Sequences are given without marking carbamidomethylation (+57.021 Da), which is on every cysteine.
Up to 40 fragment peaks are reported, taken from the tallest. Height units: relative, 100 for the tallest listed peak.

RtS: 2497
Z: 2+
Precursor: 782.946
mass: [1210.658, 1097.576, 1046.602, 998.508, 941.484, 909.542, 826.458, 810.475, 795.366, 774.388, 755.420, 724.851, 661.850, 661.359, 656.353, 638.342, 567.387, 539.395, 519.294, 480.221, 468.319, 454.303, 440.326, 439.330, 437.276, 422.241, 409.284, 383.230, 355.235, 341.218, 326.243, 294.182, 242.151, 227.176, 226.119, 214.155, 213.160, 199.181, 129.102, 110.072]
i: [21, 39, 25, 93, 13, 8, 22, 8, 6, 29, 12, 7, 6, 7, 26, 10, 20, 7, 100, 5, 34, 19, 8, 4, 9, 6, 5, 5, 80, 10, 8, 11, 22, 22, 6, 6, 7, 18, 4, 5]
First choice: ILQLVGDAVHPQFK
Probability: 0.99
Runners-up: nothing close
Formula: C73H117N19O19
Calculated monoisotopic mass: 1563.8773 Da
Cleavages seen: 11 of 13
Species: Homo sapiens
Order not fixed by the main ion series: F13-K14
Assignments:
m/z 110.072: imm(H)
m/z 129.102: y1-H2O
m/z 199.181: a2
m/z 213.160: int. LV
m/z 214.155: int. LQ-CO
m/z 226.119: int. PQ
m/z 227.176: b2
m/z 242.151: int. LQ
m/z 294.182: y2
m/z 341.218: int. QLV
m/z 355.235: b3
m/z 422.241: y3
m/z 440.326: a4
m/z 454.303: int. LQLV
m/z 468.319: b4
m/z 519.294: y4
m/z 539.395: a5
m/z 567.387: b5
m/z 656.353: y5
m/z 755.420: y6
m/z 810.475: b8
m/z 826.458: y7
m/z 909.542: b9
m/z 941.484: y8
m/z 998.508: y9
m/z 1046.602: b10
m/z 1097.576: y10
m/z 1210.658: y11

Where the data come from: The sample under study is from Homo sapiens. Ion dissociation was performed by HCD.